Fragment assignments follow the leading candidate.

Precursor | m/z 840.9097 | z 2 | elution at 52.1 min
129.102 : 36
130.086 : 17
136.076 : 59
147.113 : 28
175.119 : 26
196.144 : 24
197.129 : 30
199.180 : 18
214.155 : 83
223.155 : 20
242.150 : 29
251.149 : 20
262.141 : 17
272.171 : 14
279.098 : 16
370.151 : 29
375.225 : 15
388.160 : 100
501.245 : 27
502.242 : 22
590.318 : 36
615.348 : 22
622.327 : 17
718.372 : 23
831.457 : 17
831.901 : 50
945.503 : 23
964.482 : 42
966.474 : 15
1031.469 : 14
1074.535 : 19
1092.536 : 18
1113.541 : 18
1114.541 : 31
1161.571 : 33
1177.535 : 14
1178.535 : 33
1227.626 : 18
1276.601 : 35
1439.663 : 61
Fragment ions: 129.102 is y(1)-18 | 130.086 is y(1)-17 | 136.076 is immonium Y | 147.113 is y(1) | 214.155 is a(2) | 242.150 is b(2) | 262.141 is y(2) | 279.098 is YD internal | 375.225 is y(3) | 590.318 is y(5) | 718.372 is y(6) | 831.457 is y(7) | 831.901 is prec-18^2 | 945.503 is y(8) | 1074.535 is y(9) | 1161.571 is y(10) | 1178.535 is b(10) | 1276.601 is y(11) | 1439.663 is y(12)
Sequences that fit:
  QIYDSENLQSQLDK | 99%
PTMs: none
Monoisotopic mass: 1679.8002 Da
Bonds covered: 12 of 13
Protein's organism: Nasonia vitripennis
Measured neutral mass: 1679.805 Da
Order not shown by the fragments: Q1-I2

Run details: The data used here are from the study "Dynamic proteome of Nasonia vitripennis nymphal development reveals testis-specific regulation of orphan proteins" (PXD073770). organism=Nasonia vitripennis. The peptides come from proteins digested with trypsin. The data come from Q Exactive HF.